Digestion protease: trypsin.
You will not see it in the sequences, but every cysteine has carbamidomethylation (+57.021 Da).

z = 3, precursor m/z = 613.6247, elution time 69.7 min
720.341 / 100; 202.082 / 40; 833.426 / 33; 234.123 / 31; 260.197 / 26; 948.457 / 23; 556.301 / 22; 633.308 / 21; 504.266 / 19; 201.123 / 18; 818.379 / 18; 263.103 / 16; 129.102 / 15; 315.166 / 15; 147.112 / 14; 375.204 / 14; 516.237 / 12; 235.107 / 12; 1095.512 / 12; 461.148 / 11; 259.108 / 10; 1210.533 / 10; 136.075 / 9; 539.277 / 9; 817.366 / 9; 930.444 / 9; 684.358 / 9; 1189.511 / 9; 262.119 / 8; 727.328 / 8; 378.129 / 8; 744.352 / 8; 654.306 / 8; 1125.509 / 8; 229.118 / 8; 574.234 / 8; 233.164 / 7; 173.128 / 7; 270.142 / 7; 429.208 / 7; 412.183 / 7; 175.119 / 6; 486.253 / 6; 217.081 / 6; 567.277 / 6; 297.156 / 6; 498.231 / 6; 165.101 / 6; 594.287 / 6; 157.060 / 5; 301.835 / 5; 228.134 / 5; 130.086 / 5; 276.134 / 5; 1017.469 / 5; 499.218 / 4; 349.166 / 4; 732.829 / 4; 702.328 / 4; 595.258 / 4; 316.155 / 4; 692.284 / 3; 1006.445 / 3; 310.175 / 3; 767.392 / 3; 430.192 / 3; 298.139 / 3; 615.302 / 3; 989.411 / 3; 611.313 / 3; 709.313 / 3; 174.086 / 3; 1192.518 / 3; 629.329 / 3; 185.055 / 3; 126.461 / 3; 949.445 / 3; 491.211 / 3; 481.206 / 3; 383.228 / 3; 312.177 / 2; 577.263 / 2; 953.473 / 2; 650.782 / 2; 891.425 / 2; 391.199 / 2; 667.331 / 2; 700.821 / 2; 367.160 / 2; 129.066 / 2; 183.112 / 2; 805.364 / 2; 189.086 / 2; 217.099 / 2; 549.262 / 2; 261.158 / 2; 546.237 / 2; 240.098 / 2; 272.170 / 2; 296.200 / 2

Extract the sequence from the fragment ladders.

Precursor: m/z 613.6247; charge: 3+; neutral mass: 1837.852 Da.

y ladder from the C-terminus, baseline water + proton = 19.018:
y1 147.112: +128.094 = K
y2 260.197: +113.085 = L/I
y4 504.266: +244.069 = possibly D + E, or M(+15.99) + P (order not shown)
y5 633.308: +129.042 = E
y6 720.341: +87.033 = S
y7 833.426: +113.085 = L/I
y8 948.457: +115.031 = D
y9 1095.512: +147.055 = F
y10 1210.533: +115.021 = D
From the end of the y ladder to the whole peptide (MH+): 628.33 = a gap, not read here

In the b series, reading runs from the N-terminus and begins at a proton (1.007):
b2 202.082: +201.075 = possibly N + S (order not shown)
b3 315.166: +113.084 = L/I
b4 429.208: +114.042 = N
b5 516.237: +87.029 = S
b6 629.329: +113.092 = L/I
b7 744.352: +115.023 = D
b8 891.425: +147.073 = F
b9 1006.445: +115.020 = D

Together the steps give [201.075 Da]LNSLDFDLSE[244.069 Da]LK, with each open stretch written as its mass. Mass does not tell L from I, so L stands for either.

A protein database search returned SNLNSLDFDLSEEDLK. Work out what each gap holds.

Gap 201.075 -> SN (201.075)
Gap 244.069 -> ED (244.070)
Calculated mass 1837.858 Da; observed 1837.852 Da.

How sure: 99%
Explained peaks:
mz,ion
129.102,y1-H2O
130.086,y1-NH3
147.112,y1
173.128,internal-SL-CO
174.086,a2
183.112,internal-SL-H2O
185.055,b2-NH3
189.086,internal-SE-CO
201.123,internal-SL
202.082,b2
217.081,internal-SE
228.134,internal-NL
229.118,internal-LD
235.107,internal-DF-CO
260.197,y2
263.103,internal-DF
297.156,b3-H2O
298.139,b3-NH3
315.166,b3
378.129,internal-DFD
412.183,b4-NH3
429.208,b4
430.192,internal-NSLD
461.148,internal-SEED
486.253,y4-H2O
491.211,internal-LDFD
498.231,b5-H2O
499.218,b5-NH3
504.266,y4
516.237,b5
611.313,b6-H2O
615.302,y5-H2O
629.329,b6
633.308,y5
702.328,y6-H2O
720.341,y6
727.328,b7-NH3
744.352,b7
833.426,y7
891.425,b8
930.444,y8-H2O
948.457,y8
989.411,b9-NH3
1006.445,b9
1095.512,y9
1210.533,y10
Likely interfering peptide: NFLFQGDWM(+15.99)QPFHR/3 at m/z 613.62, with y1 175.119, b2 262.119, y2 312.177, b3 375.204, y4 556.301, y5 684.358, y7 1017.469, y9 1189.511